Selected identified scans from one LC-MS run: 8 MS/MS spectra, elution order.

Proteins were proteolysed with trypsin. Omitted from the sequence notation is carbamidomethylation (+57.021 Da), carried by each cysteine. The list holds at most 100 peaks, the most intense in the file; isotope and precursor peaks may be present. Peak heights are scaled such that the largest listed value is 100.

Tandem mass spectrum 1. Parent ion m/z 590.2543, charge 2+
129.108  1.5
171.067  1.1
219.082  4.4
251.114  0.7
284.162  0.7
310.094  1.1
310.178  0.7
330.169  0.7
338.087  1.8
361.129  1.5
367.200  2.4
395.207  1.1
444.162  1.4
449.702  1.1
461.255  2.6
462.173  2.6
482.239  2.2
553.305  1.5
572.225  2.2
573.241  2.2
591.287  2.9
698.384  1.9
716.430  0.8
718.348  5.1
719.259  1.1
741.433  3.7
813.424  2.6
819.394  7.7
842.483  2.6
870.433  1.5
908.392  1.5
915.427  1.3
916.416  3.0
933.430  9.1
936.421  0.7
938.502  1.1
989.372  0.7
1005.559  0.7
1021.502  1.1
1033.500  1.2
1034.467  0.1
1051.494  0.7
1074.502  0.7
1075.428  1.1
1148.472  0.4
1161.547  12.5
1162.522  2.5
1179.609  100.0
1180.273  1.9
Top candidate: DMNTQENATR 90%
Matched intensity: 19%
Peak assignments: 219.082 [a2]; 444.162 [b4-18]; 461.255 [y4]; 462.173 [b4]; 718.348 [y6]; 719.259 [b6]; 819.394 [y7]; 915.427 [y8-18]; 916.416 [y8-17]; 933.430 [y8]

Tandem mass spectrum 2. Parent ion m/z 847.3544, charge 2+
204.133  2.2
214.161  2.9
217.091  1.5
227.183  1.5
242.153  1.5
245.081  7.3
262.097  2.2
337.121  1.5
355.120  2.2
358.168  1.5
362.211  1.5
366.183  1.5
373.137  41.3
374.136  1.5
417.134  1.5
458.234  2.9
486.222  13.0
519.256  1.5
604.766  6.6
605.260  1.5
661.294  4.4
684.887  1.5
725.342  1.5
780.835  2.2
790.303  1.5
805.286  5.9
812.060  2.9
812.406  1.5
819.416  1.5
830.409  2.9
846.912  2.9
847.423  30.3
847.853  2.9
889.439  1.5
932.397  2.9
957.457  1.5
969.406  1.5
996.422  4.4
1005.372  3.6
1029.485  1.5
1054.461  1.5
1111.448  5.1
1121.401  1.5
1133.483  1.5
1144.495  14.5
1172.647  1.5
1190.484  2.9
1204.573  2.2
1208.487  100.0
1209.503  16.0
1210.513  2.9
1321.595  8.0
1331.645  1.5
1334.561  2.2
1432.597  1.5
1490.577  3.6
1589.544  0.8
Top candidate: DEQIPDGM[Oxidation]CIDAEGK 90%
Matched intensity: 63%
Peak assignments: 204.133 [y2]; 242.153 [int. QI]; 245.081 [b2]; 355.120 [b3-18]; 373.137 [b3]; 486.222 [b4]; 661.294 [y12(2+)]; 780.835 [y14-18(2+)]; 996.422 [y9]; 1111.448 [y10]; 1144.495 [y11-64]; 1190.484 [y11-18]; 1208.487 [y11]; 1321.595 [y12]; 1432.597 [y13-17]; 1490.577 [b13]

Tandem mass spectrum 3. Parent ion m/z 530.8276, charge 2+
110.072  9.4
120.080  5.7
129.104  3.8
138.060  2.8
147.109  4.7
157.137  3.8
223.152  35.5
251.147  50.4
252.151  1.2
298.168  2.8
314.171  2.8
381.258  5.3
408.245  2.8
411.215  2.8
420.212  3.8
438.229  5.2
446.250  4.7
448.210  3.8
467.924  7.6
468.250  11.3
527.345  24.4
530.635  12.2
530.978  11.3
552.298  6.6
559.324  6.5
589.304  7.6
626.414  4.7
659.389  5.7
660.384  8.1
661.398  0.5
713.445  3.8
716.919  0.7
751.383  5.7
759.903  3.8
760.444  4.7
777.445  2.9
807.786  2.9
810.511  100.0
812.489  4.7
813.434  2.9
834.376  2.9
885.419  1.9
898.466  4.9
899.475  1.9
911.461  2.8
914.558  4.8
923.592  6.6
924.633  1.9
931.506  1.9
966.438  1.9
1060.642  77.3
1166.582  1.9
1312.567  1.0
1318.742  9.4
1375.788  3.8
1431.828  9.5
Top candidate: HLPSVPGLLK 99%
Matched intensity: 63%
Peak assignments: 110.072 [Imm-H]; 147.109 [y1]; 223.152 [a2]; 251.147 [b2]; 252.151 [b2 13C]; 438.229 [int. PSVPG]; 527.345 [y5]; 626.414 [y6]; 713.445 [y7]; 810.511 [y8]; 914.558 [b9]; 923.592 [y9]; 1060.642 [p]

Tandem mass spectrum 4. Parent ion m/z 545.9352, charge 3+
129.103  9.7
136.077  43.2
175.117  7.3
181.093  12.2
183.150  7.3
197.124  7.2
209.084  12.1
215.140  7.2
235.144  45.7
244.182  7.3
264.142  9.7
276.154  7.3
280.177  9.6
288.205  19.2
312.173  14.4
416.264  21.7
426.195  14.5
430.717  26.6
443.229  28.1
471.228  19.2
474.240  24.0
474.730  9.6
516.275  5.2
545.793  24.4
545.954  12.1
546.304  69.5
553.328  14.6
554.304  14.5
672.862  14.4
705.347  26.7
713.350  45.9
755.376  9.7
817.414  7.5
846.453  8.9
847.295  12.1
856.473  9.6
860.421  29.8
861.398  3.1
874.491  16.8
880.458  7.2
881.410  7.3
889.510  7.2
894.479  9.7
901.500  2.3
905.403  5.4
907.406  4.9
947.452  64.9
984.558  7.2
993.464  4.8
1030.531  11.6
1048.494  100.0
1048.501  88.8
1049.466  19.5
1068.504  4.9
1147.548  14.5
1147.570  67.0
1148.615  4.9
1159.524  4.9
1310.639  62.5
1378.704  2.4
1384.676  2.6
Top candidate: EPVYVTSFCHQLR 99%
Matched intensity: 45%
Peak assignments: 136.077 [Imm-Y]; 175.117 [y1]; 288.205 [y2]; 416.264 [y3]; 430.717 [y6(2+)]; 471.228 [b4-18]; 553.328 [y4]; 705.347 [y11(2+)]; 713.350 [y5]; 860.421 [y6]; 947.452 [y7]; 1048.501 [y8]; 1147.570 [y9]; 1310.639 [y10]

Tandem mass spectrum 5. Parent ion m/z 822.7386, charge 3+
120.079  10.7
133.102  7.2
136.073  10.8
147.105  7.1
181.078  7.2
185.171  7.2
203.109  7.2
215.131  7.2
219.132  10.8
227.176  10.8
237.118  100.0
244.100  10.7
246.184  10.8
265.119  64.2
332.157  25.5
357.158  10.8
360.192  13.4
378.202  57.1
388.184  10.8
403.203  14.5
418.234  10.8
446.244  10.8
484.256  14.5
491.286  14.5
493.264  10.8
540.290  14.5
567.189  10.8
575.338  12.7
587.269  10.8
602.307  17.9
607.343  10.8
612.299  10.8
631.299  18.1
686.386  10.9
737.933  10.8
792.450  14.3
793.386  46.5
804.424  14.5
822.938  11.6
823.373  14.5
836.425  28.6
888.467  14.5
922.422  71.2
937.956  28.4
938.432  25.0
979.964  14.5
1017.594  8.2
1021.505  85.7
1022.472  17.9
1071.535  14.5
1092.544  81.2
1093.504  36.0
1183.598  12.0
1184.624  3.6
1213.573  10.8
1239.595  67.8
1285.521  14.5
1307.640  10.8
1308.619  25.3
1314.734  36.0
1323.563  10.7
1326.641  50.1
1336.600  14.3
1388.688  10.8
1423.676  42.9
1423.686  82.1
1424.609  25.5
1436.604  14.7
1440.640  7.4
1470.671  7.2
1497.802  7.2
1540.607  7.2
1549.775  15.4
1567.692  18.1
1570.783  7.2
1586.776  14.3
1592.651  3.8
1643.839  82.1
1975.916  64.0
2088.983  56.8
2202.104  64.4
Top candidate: TYIITCQYDVLRDDGLMYVK 90%
Matched intensity: 35%
Peak assignments: 136.073 [Imm-Y]; 246.184 [y2]; 265.119 [b2]; 360.192 [b3-18]; 378.202 [b3]; 491.286 [b4]; 540.290 [y4]; 567.189 [int. CQYD]; 922.422 [y8-18]; 937.956 [y15(2+)]; 979.964 [y16-17(2+)]; 1092.544 [y18-18(2+)]; 1239.595 [b10-18]; 1586.776 [y13]; 1975.916 [y16]; 2088.983 [y17]; 2202.104 [y18]

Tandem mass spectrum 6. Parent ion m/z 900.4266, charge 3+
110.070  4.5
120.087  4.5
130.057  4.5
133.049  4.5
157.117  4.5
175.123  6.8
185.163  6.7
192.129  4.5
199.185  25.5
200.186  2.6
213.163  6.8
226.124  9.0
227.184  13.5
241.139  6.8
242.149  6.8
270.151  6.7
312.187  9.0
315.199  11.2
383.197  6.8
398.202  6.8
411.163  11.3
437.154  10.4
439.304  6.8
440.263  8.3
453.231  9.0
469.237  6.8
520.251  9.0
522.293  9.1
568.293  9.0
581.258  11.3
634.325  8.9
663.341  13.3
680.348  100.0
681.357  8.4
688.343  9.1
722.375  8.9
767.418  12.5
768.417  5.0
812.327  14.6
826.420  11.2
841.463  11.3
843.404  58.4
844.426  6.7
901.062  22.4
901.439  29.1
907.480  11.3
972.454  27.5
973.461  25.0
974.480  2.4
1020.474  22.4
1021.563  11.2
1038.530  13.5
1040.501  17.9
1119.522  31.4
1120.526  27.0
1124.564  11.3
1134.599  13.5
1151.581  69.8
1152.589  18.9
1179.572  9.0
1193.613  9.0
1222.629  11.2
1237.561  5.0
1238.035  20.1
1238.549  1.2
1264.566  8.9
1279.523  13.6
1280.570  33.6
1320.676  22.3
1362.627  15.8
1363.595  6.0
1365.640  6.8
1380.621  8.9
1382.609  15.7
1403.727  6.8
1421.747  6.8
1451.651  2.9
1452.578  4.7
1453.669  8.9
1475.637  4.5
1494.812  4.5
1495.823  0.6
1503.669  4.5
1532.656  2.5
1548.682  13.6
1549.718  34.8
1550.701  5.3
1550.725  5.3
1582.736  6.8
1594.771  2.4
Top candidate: LIAEQSVHCLPATCFEYPNFFR 90%
Matched intensity: 35%
Peak assignments: 110.070 [Imm-H]; 680.348 [y5]; 681.357 [y5 13C]; 843.404 [y6]; 972.454 [y7]; 973.461 [y7 13C]; 1020.474 [b9-18]; 1119.522 [y8]; 1120.526 [y8 13C]; 1151.581 [b10]; 1152.589 [b10 13C]; 1451.651 [y11]; 1548.682 [y12]

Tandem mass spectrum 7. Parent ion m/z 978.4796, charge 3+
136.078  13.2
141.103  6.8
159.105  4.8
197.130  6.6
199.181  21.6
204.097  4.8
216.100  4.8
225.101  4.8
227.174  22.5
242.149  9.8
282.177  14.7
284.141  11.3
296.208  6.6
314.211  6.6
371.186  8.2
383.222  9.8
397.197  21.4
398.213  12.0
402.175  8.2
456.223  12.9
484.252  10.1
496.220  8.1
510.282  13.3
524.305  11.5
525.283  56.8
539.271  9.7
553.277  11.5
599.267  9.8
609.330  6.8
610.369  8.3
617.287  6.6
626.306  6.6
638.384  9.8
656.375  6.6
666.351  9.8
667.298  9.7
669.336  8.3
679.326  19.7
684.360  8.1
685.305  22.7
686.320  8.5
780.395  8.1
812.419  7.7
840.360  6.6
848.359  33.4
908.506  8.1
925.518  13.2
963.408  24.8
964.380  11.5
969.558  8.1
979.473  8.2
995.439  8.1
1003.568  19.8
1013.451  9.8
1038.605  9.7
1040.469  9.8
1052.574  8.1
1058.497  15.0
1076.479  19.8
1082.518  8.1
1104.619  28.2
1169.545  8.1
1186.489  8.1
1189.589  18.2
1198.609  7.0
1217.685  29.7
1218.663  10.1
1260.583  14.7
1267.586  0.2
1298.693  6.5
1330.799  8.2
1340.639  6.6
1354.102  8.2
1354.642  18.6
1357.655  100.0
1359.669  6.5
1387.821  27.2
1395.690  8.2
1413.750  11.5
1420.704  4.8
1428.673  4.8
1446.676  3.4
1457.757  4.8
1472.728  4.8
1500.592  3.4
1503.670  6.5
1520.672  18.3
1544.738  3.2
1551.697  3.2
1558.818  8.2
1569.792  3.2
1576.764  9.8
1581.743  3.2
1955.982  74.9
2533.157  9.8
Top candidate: ILSSPWLQICNTYPALLDYCPGSHK 99%
Matched intensity: 44%
Peak assignments: 136.078 [Imm-Y]; 199.181 [a2]; 227.174 [b2]; 242.149 [int. LQ]; 282.177 [int. PAL]; 314.211 [b3]; 383.222 [b4-18]; 484.252 [int. SPWL]; 525.283 [y5]; 656.375 [a6]; 666.351 [b6-18]; 667.298 [y6-18]; 679.326 [y12(2+)]; 684.360 [b6]; 685.305 [y6]; 848.359 [y7]; 925.518 [b8]; 963.408 [y8]; 1038.605 [b9]; 1076.479 [y9]; 1189.589 [y10]; 1198.609 [b10]; 1260.583 [y11]; 1340.639 [y12-17]; 1354.102 [y23(2+)]; 1357.655 [y12]; 1395.690 [b12-18]; 1503.670 [y13-17]; 1576.764 [b13]; 2533.157 [y21]

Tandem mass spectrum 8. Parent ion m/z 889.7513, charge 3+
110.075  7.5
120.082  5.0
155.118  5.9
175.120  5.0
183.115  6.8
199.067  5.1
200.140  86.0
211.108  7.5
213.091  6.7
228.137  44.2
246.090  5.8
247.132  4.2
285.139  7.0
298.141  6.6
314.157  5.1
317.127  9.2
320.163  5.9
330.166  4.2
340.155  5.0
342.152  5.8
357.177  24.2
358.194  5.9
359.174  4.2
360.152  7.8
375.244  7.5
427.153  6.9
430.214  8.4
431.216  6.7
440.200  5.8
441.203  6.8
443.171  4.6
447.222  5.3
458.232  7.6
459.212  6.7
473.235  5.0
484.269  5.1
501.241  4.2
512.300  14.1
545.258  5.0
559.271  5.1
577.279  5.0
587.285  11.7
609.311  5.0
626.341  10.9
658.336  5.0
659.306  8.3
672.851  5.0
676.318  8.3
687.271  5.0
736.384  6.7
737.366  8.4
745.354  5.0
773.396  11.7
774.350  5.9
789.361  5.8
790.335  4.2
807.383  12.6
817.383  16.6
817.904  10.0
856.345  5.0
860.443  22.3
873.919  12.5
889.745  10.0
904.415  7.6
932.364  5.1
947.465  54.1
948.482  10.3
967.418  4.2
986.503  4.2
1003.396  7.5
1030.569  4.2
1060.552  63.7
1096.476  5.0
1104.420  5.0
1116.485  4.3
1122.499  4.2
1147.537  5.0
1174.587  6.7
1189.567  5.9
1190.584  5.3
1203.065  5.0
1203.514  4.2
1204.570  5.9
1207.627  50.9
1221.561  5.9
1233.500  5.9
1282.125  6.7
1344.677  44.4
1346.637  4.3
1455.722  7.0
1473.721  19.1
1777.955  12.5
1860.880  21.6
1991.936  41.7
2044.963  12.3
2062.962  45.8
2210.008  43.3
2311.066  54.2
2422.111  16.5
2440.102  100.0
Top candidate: NIETFAMNICEHFLSSFNHVTR 99%
Matched intensity: 75%
Peak assignments: 120.082 [Imm-F]; 175.120 [y1]; 200.140 [a2]; 211.108 [b2-17]; 228.137 [b2]; 246.090 [int. MN]; 317.127 [int. AMN]; 320.163 [int. TFA]; 340.155 [b3-17]; 357.177 [b3]; 359.174 [int. MNI]; 430.214 [int. AMNI]; 441.203 [b4-17]; 458.232 [b4]; 512.300 [y4]; 587.285 [b5-18]; 609.311 [y5-17]; 626.341 [y5]; 659.306 [b6-17]; 672.851 [y11(2+)]; 676.318 [b6]; 737.366 [y12(2+)]; 773.396 [y6]; 789.361 [b7-18]; 790.335 [b7-17]; 807.383 [b7]; 817.383 [y13(2+)]; 860.443 [y7]; 873.919 [y14(2+)]; 904.415 [b15(2+)]; 947.465 [y8]; 1060.552 [y9]; 1147.537 [y19-17(2+)]; 1207.627 [y10]; 1344.677 [y11]; 1455.722 [y12-18]; 1473.721 [y12]; 1860.880 [y15]; 1991.936 [y16]; 2044.963 [y17-18]; 2062.962 [y17]; 2210.008 [y18]; 2311.066 [y19]; 2422.111 [y20-18]; 2440.102 [y20]